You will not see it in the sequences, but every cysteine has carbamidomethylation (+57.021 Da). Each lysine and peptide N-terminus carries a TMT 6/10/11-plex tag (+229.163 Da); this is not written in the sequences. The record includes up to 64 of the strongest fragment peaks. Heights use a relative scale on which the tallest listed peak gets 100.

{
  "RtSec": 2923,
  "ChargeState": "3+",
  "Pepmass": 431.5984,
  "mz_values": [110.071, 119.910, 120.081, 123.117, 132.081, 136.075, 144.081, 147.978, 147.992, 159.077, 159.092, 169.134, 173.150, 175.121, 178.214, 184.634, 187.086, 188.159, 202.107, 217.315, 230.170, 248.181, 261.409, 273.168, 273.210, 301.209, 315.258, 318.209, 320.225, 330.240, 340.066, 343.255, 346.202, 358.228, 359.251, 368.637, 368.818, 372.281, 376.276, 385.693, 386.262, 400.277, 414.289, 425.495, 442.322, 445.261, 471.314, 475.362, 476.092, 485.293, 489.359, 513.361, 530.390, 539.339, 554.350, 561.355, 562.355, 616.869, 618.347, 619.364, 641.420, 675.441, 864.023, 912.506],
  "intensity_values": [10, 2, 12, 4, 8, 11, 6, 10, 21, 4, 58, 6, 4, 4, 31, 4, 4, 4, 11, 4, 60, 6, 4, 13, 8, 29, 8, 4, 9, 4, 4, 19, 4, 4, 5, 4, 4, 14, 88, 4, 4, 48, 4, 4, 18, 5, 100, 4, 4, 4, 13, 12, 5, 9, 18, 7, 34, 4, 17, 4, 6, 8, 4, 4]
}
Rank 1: AVAM(ox)LWK
Estimated confidence: near certain, 99%
PTMs: oxidation on M4
Calculated monoisotopic mass: 1291.7728 Da
Mass error: +0.4 ppm
Cleavages seen: 6 of 6
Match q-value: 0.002
Protein's organism: Mus musculus
Residues whose order the peaks leave open: none
Peaks accounted for: 471.314: b3; 376.276: y1; 230.170: intact tag; 159.092: imm W; 400.277: b2; 562.355: y2; 301.209: b1; 554.350: b4-CH4SO; 618.347: b4; 372.281: a2; 273.168: y2-NH3^2; 675.441: y3; 273.210: a1; 359.251: y1-NH3

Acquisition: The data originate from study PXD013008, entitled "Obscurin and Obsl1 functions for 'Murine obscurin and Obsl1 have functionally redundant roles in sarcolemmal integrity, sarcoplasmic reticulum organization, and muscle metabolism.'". Source organism: Mus musculus. Sample details: run type: fraction series; material: soleus muscle. The sample was digested using trypsin. The peptide ions were fragmented by HCD; the mass spectrometer was LTQ Orbitrap Elite.